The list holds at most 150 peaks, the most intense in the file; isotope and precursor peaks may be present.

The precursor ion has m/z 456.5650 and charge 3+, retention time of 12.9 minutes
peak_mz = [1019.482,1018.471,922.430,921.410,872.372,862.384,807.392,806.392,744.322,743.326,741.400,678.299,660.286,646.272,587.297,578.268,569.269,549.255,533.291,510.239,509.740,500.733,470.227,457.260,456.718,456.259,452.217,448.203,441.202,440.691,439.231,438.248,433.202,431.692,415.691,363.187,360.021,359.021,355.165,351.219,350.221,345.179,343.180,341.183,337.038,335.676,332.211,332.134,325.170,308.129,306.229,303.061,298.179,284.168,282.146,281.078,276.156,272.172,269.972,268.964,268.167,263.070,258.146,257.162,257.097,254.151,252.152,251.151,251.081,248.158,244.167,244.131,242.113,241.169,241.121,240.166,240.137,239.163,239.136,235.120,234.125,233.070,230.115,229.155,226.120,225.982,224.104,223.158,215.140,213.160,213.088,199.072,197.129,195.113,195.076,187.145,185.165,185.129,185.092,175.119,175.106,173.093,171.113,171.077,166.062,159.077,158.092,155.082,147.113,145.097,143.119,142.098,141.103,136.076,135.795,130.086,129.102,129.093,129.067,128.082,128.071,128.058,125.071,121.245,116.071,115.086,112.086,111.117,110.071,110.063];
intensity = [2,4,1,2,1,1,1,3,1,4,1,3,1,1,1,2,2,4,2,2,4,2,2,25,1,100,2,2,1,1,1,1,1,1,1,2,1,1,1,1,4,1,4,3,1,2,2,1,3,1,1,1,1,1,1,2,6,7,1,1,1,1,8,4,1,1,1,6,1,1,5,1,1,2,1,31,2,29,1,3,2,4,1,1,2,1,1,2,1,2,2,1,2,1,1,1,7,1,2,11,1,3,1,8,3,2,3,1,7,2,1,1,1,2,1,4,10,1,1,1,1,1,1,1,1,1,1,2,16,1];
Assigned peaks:
| m/z | ion |
|---|---|
| 147.113 | y1 |
| 276.156 | y2 |
| 448.203 | y4 |
| 549.255 | y5 |
| 678.299 | y6 |
| 806.392 | y7 |
| 921.410 | y8 |
| 1018.471 | y9 |
| 509.740 | y9++ |
| 578.268 | y10++ |
| 213.160 | b2 |
| 350.221 | b3 |
| 129.102 | y1-H2O |
| 130.086 | y1-NH3 |
| 258.146 | y2-H2O |
| 660.286 | y6-H2O |
| 500.733 | y9-H2O++ |
| 569.269 | y10-H2O++ |
| 332.211 | b3-H2O |
| 185.165 | a2 |
| 341.183 | int. PDK |
| 470.227 | int. PDKE |
| 110.071 | Imm-H |
| 510.239 | y9++ isotope |
| 807.392 | y7 isotope |
| 1019.482 | y9 isotope |
Potential peptides:
* VLHPDKETGDEK, very high
Modified residues: none
Theoretical neutral mass: 1366.6729 Da
Backbone bonds with an ion: 9 of 11
Species: Drosophila melanogaster
Neutral mass: 1366.673 Da
Residues the ladder does not order: V1-L2, G9-D10

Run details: The sample was prepared from Drosophila melanogaster. Experimental condition: strain: Schneider 2 (S2) cells; material: cultured cells; medium: Sf-900II serum-free medium. Digestion of the proteins employed trypsin.